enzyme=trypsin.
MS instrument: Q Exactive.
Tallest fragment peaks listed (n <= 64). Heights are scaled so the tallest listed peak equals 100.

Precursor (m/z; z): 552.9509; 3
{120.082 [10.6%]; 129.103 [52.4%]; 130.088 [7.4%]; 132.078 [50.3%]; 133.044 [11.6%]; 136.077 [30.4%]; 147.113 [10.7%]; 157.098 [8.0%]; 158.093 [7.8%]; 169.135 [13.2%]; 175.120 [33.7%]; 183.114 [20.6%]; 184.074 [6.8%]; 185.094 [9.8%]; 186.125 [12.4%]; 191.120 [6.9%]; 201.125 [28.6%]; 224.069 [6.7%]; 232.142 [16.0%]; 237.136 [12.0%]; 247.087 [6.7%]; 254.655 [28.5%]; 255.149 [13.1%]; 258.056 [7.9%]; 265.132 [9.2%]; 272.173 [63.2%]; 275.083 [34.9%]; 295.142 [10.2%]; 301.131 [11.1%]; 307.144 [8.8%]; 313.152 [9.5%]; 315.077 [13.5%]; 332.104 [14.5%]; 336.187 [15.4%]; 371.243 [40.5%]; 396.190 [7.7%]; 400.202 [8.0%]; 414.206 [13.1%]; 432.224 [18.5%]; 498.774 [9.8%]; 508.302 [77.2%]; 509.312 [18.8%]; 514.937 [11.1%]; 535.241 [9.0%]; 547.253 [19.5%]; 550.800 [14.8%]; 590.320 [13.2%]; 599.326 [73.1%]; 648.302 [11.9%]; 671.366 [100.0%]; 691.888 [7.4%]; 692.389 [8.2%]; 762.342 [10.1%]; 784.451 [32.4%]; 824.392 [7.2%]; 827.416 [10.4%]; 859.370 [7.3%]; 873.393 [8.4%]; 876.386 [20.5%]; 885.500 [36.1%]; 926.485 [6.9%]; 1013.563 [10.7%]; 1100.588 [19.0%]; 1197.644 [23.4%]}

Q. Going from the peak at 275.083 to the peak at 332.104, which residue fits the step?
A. The peaks are 57.021 apart, matching glycine (G) with residue mass 57.021.

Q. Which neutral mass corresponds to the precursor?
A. First m/z − 1.00728, then × 3: 1655.831 Da.

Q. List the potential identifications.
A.
1) NC(cam)GKPSQTLYHVPR [0.99]

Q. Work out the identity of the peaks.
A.
175.120 → y1
272.173 → y2
371.243 → y3
186.125 → y3^2
508.302 → y4
254.655 → y4^2
671.366 → y5
336.187 → y5^2
784.451 → y6
885.500 → y7
1013.563 → y8
1100.588 → y9
550.800 → y9^2
1197.644 → y10
599.326 → y10^2
691.888 → y12^2
514.937 → y13^3
275.083 → b2
332.104 → b3
873.393 → b8
158.093 → y1-NH3
255.149 → y2-NH3
498.774 → y8-NH3^2
590.320 → y10-H2O^2
258.056 → b2-NH3
315.077 → b3-NH3
247.087 → a2
157.098 → internal PS-CO
185.094 → internal PS
237.136 → internal HV
295.142 → internal PSQ-H2O
301.131 → internal YH
313.152 → internal PSQ
400.202 → internal YHV
133.044 → C(cam) immonium
136.077 → Y immonium
692.389 → y12^2 13C